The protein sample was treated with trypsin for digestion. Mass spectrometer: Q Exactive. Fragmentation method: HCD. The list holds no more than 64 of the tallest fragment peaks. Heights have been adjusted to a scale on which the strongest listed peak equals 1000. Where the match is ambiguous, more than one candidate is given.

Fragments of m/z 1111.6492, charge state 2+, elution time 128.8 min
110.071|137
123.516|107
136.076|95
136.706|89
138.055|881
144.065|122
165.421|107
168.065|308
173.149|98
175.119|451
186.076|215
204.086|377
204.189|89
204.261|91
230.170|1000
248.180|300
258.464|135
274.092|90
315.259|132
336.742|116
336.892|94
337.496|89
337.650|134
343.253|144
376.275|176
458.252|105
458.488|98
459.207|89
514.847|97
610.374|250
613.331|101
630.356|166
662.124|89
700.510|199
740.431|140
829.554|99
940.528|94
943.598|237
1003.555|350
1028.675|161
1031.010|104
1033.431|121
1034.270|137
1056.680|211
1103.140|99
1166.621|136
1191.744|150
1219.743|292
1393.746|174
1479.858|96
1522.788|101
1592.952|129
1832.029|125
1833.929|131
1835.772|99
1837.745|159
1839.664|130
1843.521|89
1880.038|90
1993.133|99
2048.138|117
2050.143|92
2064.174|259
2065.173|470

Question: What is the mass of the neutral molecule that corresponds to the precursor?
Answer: 2221.284 Da, the result of (m/z minus 1.00728) times 2.

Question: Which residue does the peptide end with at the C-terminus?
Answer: Arginine, written R.

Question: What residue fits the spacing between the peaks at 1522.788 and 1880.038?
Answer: The interval measures 357.250 and matches lysine (K) with a TMT 6/10/11-plex tag, residue mass 357.258.

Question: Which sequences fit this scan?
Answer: [TMT6plex]-LK[TMT6plex]ENLYPYLGPSTLR, 99%

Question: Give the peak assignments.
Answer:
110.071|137 ?
123.516|107 ?
136.076|95 immonium Y
136.706|89 ?
138.055|881 ?
144.065|122 ?
165.421|107 ?
168.065|308 ?
173.149|98 ?
175.119|451 y1
186.076|215 ?
204.086|377 ?
204.189|89 ?
204.261|91 ?
230.170|1000 tag ion
248.180|300 ?
258.464|135 ?
274.092|90 ?
315.259|132 a1
336.742|116 ?
336.892|94 ?
337.496|89 ?
337.650|134 ?
343.253|144 b1
376.275|176 ?
458.252|105 ?
458.488|98 ?
459.207|89 ?
514.847|97 ?
610.374|250 ?
613.331|101 y6-NH3
630.356|166 y6
662.124|89 ?
700.510|199 b2
740.431|140 b8 2+
829.554|99 b3
940.528|94 y14 2+
943.598|237 b4
1003.555|350 y9
1028.675|161 ?
1031.010|104 ?
1033.431|121 ?
1034.270|137 ?
1056.680|211 b5
1103.140|99 precursor-NH3 2+
1166.621|136 y10
1191.744|150 a6
1219.743|292 b6
1393.746|174 y12
1479.858|96 b8
1522.788|101 y13
1592.952|129 b9
1832.029|125 ?
1833.929|131 ?
1835.772|99 ?
1837.745|159 ?
1839.664|130 ?
1843.521|89 ?
1880.038|90 y14
1993.133|99 ?
2048.138|117 ?
2050.143|92 ?
2064.174|259 ?
2065.173|470 ?

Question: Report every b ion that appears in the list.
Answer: b1, b2, b3, b4, b5, b6, b8 and b9.

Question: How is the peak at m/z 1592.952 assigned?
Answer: The ion at m/z 1592.952 is b9, corresponding to the first 9 residues (LKENLYPYL), charge 1+.

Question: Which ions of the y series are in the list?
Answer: y1, y6, y9, y10, y12, y13 and y14.